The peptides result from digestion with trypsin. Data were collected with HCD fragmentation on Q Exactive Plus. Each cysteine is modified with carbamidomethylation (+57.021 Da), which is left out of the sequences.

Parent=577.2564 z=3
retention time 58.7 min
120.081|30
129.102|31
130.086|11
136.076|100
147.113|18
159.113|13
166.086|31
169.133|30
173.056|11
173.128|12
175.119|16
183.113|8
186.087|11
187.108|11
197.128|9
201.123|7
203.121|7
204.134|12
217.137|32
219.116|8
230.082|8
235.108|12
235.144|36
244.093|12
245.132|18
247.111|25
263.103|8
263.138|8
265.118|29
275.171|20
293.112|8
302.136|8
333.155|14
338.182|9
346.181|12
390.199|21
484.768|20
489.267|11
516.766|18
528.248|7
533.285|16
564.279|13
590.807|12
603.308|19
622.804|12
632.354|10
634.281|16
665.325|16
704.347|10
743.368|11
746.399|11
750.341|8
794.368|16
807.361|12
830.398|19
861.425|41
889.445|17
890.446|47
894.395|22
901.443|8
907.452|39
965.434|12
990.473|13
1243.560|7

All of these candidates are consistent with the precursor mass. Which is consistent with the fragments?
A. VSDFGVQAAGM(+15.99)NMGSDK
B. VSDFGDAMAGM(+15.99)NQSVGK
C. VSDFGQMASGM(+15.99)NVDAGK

VSDFGQMASGM(+15.99)NVDAGK, option C. Tally of matched b and y ions: 3 for A, 4 for B and 13 for C.

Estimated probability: 0.99
Annotation:
- immonium F, 120.081
- y1-H2O, 129.102
- y1-NH3, 130.086
- y1, 147.113
- a2, 159.113
- b2, 187.108
- y2, 204.134
- int DAG, 244.093
- y3, 275.171
- b3, 302.136
- int FGQ, 333.155
- y4, 390.199
- y5, 489.267
- y6, 603.308
- b6, 634.281
- y8-CH4SO, 743.368
- y7, 750.341
- y8, 807.361
- y9-CH4SO, 830.398
- y9, 894.395
- y10, 965.434